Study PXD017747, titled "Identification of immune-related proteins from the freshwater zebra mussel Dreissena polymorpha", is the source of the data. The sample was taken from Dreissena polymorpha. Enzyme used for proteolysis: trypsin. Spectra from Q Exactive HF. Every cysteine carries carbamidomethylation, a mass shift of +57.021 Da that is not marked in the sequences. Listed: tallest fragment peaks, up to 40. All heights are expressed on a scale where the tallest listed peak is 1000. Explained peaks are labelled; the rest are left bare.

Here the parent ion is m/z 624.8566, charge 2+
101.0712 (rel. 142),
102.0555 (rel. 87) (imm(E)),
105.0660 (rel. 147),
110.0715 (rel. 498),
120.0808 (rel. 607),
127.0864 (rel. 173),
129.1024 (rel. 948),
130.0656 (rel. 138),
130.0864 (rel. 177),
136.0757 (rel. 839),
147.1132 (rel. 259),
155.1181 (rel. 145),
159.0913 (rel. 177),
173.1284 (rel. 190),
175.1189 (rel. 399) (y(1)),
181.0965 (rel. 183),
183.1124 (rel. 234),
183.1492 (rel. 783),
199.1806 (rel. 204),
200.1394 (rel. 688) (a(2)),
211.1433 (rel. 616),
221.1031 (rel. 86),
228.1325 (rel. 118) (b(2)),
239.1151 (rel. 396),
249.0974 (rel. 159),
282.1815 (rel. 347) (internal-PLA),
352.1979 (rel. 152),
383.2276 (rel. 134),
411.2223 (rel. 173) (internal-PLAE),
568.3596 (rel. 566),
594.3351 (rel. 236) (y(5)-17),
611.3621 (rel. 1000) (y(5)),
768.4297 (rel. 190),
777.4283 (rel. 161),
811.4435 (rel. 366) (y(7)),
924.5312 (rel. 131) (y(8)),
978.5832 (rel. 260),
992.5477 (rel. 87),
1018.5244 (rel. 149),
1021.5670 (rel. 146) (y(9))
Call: NLPLAEPPAK(+43.01)R
Reliability: fairly high
Mods: carbamylation on K10; Formula: C55H93N17O16; Calculated monoisotopic mass: 1247.6986 Da; Cleavages seen: 5 of 10; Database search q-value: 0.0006; Measured neutral mass: 1247.699 Da; Order not shown by the fragments: N1-L2, A5-E6, P7-K10